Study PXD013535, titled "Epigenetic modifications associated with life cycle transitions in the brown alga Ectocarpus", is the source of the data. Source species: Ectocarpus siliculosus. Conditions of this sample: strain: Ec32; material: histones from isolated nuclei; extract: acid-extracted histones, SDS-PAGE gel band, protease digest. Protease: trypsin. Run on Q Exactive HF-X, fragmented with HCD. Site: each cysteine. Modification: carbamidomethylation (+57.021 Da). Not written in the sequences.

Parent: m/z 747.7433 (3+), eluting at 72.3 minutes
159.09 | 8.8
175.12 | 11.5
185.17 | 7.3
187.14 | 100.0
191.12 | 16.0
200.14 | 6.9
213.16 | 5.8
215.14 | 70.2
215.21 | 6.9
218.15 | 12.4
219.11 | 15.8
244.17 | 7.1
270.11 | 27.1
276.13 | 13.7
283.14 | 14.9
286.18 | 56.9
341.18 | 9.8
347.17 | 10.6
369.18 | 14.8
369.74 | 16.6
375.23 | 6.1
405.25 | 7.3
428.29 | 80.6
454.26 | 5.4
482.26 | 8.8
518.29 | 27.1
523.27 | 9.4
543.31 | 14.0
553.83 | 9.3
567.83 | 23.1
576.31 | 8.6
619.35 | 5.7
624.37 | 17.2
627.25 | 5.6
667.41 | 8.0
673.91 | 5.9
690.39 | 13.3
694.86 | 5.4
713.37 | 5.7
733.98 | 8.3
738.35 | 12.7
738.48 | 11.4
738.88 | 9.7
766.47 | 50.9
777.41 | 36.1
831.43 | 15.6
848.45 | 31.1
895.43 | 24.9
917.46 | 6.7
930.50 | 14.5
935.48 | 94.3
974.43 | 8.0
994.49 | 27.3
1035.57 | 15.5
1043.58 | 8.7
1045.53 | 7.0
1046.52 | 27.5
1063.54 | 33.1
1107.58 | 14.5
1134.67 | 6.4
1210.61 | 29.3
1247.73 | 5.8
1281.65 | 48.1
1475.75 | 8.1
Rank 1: WRKPVVPGDVLVM(+15.99)EMELVK - fair / WRKPVVPGDVLVMEM(+15.99)ELVK - speculative
Same sequence; the site is what is uncertain.
Precursor neutral mass: 2240.208 Da
Peak identities (first sequence):
y5 619.35
y7 895.43
y8 994.49
y9 1107.58
y13 1475.75
b5 667.41
b6 766.47
b9 1035.57
b9++ 518.29
b10++ 567.83
b11 1247.73
b11++ 624.37
b12++ 673.91
y7-CH4SO 831.43
y8-CH4SO 930.50
y9-CH4SO 1043.58
b3-NH3 454.26
b6-NH3++ 375.23
a6 738.48
PGD internal 270.11
VPGD internal 369.18
PGDVL internal 482.26
Imm-W 159.09
Probably mixed in: TIAFQSASFDPLAK, charge 2, m/z 748.39; its peaks: b2 215.14, y2 218.15, b3 286.18, y4 428.29, y5 543.31, y6 690.39, y7 777.41, y8 848.45, y9 935.48, y10 1063.54, y11 1210.61, y12 1281.65